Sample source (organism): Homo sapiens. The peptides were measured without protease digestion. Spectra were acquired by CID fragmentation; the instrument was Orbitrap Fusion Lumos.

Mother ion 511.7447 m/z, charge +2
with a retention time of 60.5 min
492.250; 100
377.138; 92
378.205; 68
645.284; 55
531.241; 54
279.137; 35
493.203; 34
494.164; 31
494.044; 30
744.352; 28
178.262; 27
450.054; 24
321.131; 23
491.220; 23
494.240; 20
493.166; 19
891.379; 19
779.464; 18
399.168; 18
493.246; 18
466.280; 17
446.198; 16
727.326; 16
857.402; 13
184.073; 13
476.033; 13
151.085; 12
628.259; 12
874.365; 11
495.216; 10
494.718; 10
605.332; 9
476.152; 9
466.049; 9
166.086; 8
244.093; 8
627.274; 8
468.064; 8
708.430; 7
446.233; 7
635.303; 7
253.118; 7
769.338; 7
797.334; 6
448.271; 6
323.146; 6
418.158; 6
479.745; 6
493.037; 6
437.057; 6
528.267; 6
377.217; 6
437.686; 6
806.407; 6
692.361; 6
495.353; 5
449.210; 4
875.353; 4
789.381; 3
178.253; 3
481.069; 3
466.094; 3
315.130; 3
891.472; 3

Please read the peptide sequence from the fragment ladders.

The precursor sits at m/z 511.7447 with charge 2+, so the neutral mass is 1021.475 Da.

y ladder as read from the C-terminus, with water plus a proton (19.018) as the base:
y2 279.137: +260.119 = a gap that fits L/I + M(+15.99), or P + Y (order open)
y3 378.205: +99.068 = V
y4 492.250: +114.045 = N
y5 605.332: +113.082 = L/I
y6 692.361: +87.029 = S
y7 806.407: +114.046 = N
How far from the last y ion to MH+? 216.08 = a gap that fits C + L/I, or D + T, or E + S (order open)

b series read N-terminus first; origin at a proton (1.007):
b? 418.158: +417.151 = an open gap
b? 531.241: +113.083 = L/I
b? 645.284: +114.043 = N
b? 744.352: +99.068 = V
b? 891.379: +147.027 = M(+15.99)
Final b -> MH+ less water: 113.09 = L/I

The steps fix <216.08>NSLNVM(+15.99)L, where a mass stands for residues that they leave open. Mass does not tell L from I, so L stands for either.

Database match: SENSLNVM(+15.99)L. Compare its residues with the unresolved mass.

The gap of 216.08 is SE, calculated 216.075.
Whole peptide: calculated 1021.475 Da, measured 1021.475.

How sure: near certain
Peak identities: 244.093 [int EN], 279.137 [y2], 378.205 [y3], 418.158 [b4], 479.745 [parent-CH4SO 2+], 492.250 [y4], 531.241 [b5], 605.332 [y5], 627.274 [b6-H2O], 628.259 [b6-NH3], 645.284 [b6], 692.361 [y6], 727.326 [b7-NH3], 744.352 [b7], 789.381 [y7-NH3], 806.407 [y7], 874.365 [b8-NH3], 891.379 [b8]